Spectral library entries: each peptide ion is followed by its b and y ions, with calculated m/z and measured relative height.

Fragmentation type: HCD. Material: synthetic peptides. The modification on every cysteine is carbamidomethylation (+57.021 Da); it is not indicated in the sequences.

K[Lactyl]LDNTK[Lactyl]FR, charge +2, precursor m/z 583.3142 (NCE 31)
175.119 / 0.17 y(1)
314.207 / 0.16 b(2)
322.187 / 0.10 y(2)
426.714 / 0.01 y(6)^2
429.234 / 0.11 b(3)
483.256 / 0.01 y(7)^2
496.258 / 0.02 b(7)^2
522.303 / 0.09 y(3)
543.277 / 0.02 b(4)
623.351 / 0.13 y(4)
644.325 / 0.02 b(5)
737.394 / 0.24 y(5)
852.421 / 1.00 y(6)
965.505 / 0.32 y(7)
991.509 / 0.01 b(7)

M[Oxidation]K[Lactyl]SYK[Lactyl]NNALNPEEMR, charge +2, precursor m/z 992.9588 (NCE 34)
175.119 / 0.79 y(1)
306.159 / 0.32 y(2)
348.159 / 0.54 b(2)
435.191 / 0.36 b(3)
435.202 / 0.36 y(3)
564.245 / 0.06 y(4)
661.297 / 1.00 y(5)
775.340 / 0.49 y(6)
888.424 / 0.33 y(7)
959.461 / 0.27 y(8)
1073.504 / 0.28 y(9)
1187.547 / 0.48 y(10)
1387.663 / 0.28 y(11)
1550.716 / 0.16 b(12)
1550.727 / 0.16 y(12)
1637.759 / 0.36 y(13)

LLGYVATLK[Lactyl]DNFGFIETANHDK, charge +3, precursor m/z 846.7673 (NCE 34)
147.113 / 0.08 y(1)
227.175 / 0.77 b(2)
262.140 / 0.15 y(2)
284.197 / 0.57 b(3)
399.199 / 0.29 y(3)
447.260 / 0.13 b(4)
513.242 / 0.34 y(4)
537.764 / 0.04 y(9)^2
584.279 / 0.21 y(5)
685.326 / 0.66 y(6)
718.413 / 0.05 b(7)
814.369 / 0.61 y(7)
854.402 / 0.19 y(14)^2
910.944 / 0.08 y(15)^2
927.453 / 0.55 y(8)
961.468 / 0.11 y(16)^2
996.987 / 0.07 y(17)^2
1046.521 / 0.08 y(18)^2
1074.521 / 0.33 y(9)
1131.543 / 1.00 y(10)
1278.611 / 0.37 y(11)
1392.654 / 0.29 y(12)
1507.681 / 0.53 y(13)
1707.797 / 0.25 y(14)
1820.881 / 0.06 y(15)
1921.929 / 0.06 y(16)

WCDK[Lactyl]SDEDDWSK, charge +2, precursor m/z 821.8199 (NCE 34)
147.113 / 0.42 y(1)
234.145 / 0.50 y(2)
420.224 / 0.52 y(3)
535.251 / 0.38 y(4)
650.278 / 0.25 y(5)
748.767 / 0.04 b(11)^2
779.321 / 0.26 y(6)
894.348 / 0.39 y(7)
981.380 / 1.00 y(8)
1181.496 / 0.39 y(9)
1296.523 / 0.59 y(10)
1496.527 / 0.08 b(11)

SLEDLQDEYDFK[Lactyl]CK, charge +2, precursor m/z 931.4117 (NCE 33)
147.113 / 0.08 y(1)
201.123 / 1.00 b(2)
330.166 / 0.21 b(3)
445.193 / 0.49 b(4)
558.277 / 0.11 b(5)
686.336 / 0.04 b(6)
930.405 / 0.03 b(8)

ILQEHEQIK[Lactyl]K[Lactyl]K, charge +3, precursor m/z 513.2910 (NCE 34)
147.113 / 0.31 y(1)
227.175 / 0.23 b(2)
347.229 / 0.75 y(2)
527.798 / 0.60 y(7)^2
547.345 / 0.65 y(3)
592.320 / 0.17 y(8)^2
656.349 / 0.15 y(9)^2
660.429 / 0.32 y(4)
696.380 / 0.02 b(10)^2
712.891 / 1.00 y(10)^2
788.488 / 0.29 y(5)
878.437 / 0.15 b(7)
917.530 / 0.51 y(6)
1054.589 / 0.36 y(7)
1183.632 / 0.22 y(8)

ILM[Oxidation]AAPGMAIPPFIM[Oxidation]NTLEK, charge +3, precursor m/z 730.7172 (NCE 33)
147.113 / 0.20 y(1)
227.175 / 0.11 b(2)
276.155 / 0.08 y(2)
374.211 / 0.09 b(3)
445.248 / 0.10 b(4)
516.285 / 0.35 b(5)
554.789 / 0.20 y(9)^2
603.315 / 1.00 y(10)^2
670.359 / 0.20 b(7)
751.365 / 0.04 y(6)
801.400 / 0.20 b(8)
864.450 / 0.11 y(7)
872.437 / 0.32 b(9)
873.452 / 0.14 y(16)^2
985.521 / 0.06 b(10)
1011.518 / 0.05 y(8)
1108.571 / 0.22 y(9)
1205.623 / 0.56 y(10)

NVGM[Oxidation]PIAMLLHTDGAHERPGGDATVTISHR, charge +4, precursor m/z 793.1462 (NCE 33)
175.119 / 0.22 y(1)
214.119 / 0.59 b(2)
271.140 / 0.35 b(3)
312.178 / 0.03 y(2)
399.210 / 0.07 y(3)
418.175 / 0.17 b(4)
512.294 / 0.02 y(4)
613.342 / 0.04 y(5)
683.863 / 0.06 y(13)^2
699.349 / 0.05 b(7)
705.342 / 0.21 y(20)^3
705.347 / 0.21 b(20)^3
705.349 / 0.21 b(13)^2
743.037 / 0.06 y(21)^3
748.384 / 0.05 y(14)^2
780.732 / 0.07 y(22)^3
816.914 / 0.08 y(15)^2
824.412 / 0.08 y(23)^3
848.091 / 0.36 y(24)^3
852.432 / 0.04 y(16)^2
880.943 / 0.56 y(17)^2
884.495 / 0.17 y(8)
885.786 / 0.10 y(25)^3
918.136 / 1.00 y(26)^3
938.456 / 0.20 y(18)^2
967.148 / 0.05 y(27)^3
980.480 / 0.11 b(18)^2
986.155 / 0.16 y(28)^3
988.980 / 0.55 y(19)^2
1057.510 / 0.73 y(20)^2
1057.517 / 0.73 b(20)^2
1114.052 / 0.54 y(21)^2
1170.594 / 0.24 y(22)^2
1210.617 / 0.09 y(12)
1236.114 / 0.19 y(23)^2
1271.633 / 0.29 y(24)^2
1328.175 / 0.05 y(25)^2
1376.701 / 0.13 y(26)^2

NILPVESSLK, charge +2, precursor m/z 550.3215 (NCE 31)
147.113 / 0.63 y(1)
228.134 / 1.00 b(2)
260.197 / 0.07 y(2)
341.218 / 0.30 b(3)
347.229 / 0.07 y(3)
380.216 / 0.22 y(7)^2
434.261 / 0.09 y(4)
436.758 / 0.05 y(8)^2
563.304 / 0.15 y(5)
662.372 / 0.07 y(6)
759.425 / 0.97 y(7)
872.509 / 0.40 y(8)
953.530 / 0.01 b(9)

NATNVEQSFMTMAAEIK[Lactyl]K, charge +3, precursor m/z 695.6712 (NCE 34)
147.113 / 0.56 y(1)
186.087 / 0.31 b(2)
287.135 / 0.16 b(3)
347.229 / 0.90 y(2)
401.178 / 0.08 b(4)
460.313 / 0.43 y(3)
500.246 / 0.29 b(5)
589.356 / 0.32 y(4)
629.289 / 0.12 b(6)
660.393 / 0.67 y(5)
731.430 / 1.00 y(6)
844.380 / 0.12 b(8)
862.470 / 0.52 y(7)
963.518 / 0.59 y(8)
991.448 / 0.12 b(9)
1094.558 / 0.26 y(9)
1241.627 / 0.06 y(10)

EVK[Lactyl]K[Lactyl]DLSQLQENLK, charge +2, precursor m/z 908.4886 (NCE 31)
147.113 / 0.40 y(1)
229.118 / 0.17 b(2)
260.197 / 0.23 y(2)
374.240 / 0.27 y(3)
429.234 / 0.70 b(3)
503.282 / 0.50 y(4)
536.780 / 0.01 b(8)^2
593.322 / 0.02 b(9)^2
594.317 / 0.05 y(10)^2
629.350 / 0.21 b(4)
631.341 / 0.44 y(5)
694.375 / 0.03 y(11)^2
744.425 / 0.43 y(6)
794.433 / 0.11 y(12)^2
843.967 / 0.01 y(13)^2
857.461 / 0.07 b(6)
872.484 / 0.19 y(7)
944.494 / 0.01 b(7)
959.516 / 0.73 y(8)
1072.600 / 0.40 y(9)
1185.636 / 0.02 b(9)
1187.627 / 1.00 y(10)
1387.743 / 0.58 y(11)
1442.737 / 0.01 b(11)
1587.859 / 0.04 y(12)

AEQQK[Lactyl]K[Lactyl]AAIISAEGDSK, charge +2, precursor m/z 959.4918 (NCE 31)
147.113 / 0.11 y(1)
201.087 / 0.25 b(2)
234.145 / 0.42 y(2)
329.146 / 0.32 b(3)
349.172 / 0.11 y(3)
403.698 / 0.01 y(8)^2
406.193 / 0.45 y(4)
531.277 / 0.01 y(11)^2
535.236 / 0.27 y(5)
606.273 / 0.25 y(6)
613.343 / 0.01 b(10)^2
657.320 / 0.43 b(5)
693.305 / 1.00 y(7)
731.393 / 0.05 y(13)^2
785.410 / 0.01 b(14)^2
795.423 / 0.02 y(14)^2
806.389 / 0.77 y(8)
842.923 / 0.01 b(15)^2
857.436 / 0.17 b(6)
859.452 / 0.05 y(15)^2
919.473 / 0.47 y(9)
928.473 / 0.13 b(7)
990.510 / 0.59 y(10)
999.511 / 0.10 b(8)
1061.547 / 0.90 y(11)
1112.595 / 0.10 b(9)
1225.679 / 0.01 b(10)
1261.663 / 0.58 y(12)
1312.711 / 0.01 b(11)
1461.780 / 0.20 y(13)
1589.838 / 0.03 y(14)